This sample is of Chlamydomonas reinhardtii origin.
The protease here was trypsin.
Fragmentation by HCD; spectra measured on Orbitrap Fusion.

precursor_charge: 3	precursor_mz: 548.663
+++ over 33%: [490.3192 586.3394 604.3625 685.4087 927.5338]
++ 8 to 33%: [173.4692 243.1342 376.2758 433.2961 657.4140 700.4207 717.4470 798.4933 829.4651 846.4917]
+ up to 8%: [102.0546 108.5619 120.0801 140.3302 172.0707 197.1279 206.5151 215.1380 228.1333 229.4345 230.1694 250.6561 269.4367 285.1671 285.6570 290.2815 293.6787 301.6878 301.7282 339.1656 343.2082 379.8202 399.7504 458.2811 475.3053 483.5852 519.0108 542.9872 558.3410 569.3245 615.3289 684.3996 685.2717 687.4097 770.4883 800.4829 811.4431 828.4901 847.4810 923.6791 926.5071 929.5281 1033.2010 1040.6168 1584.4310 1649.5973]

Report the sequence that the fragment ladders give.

The precursor's neutral mass is 1642.967 Da, given m/z 548.663 and charge 3+.

y ladder (C-terminus first), start = water + proton (19.018):
y1 376.2758: +357.2580 = K(+229.16)
y2 433.2961: +57.0203 = G
y3 490.3192: +57.0231 = G
y4 604.3625: +114.0433 = N
y5 717.4470: +113.0845 = L/I
y6 846.4917: +129.0447 = E
Step from the final y ion to the whole peptide (MH+): 797.48 = an open gap

b series, reading in from the N-terminus, initial value a proton (1.007):
b2 458.2811: +457.2738 = tentatively D + L/I, or E + V, or M + P, after taking off the terminal +229.16, order unknown
b3 586.3394: +128.0583 = Q
b4 685.4087: +99.0693 = V
b5 798.4933: +113.0846 = L/I
b6 927.5338: +129.0405 = E
b7 1040.6168: +113.0830 = L/I

From these steps alone: <gap 457.2738>QVLELNGGK(tmt). Mass does not tell L from I, so L stands for either.

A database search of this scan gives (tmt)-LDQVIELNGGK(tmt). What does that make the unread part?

(tmt)-LD accounts for the 457.2738 gap (calc. 457.274).
Its calculated mass is 1642.966 Da, and the precursor gives 1642.967.

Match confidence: 99%
What each peak is:
102.05 E immonium
172.07 internal NG
215.14 internal IE-CO
228.13 internal QV
230.17 tag ion
243.13 internal IE
376.28 y1
433.30 y2
458.28 b2
490.32 y3
542.99 parent-NH3^3
558.34 a3
586.34 b3
604.36 y4
657.41 a4
685.41 b4
700.42 y5-NH3
717.45 y5
798.49 b5
829.47 y6-NH3
846.49 y6
927.53 b6
1040.62 b7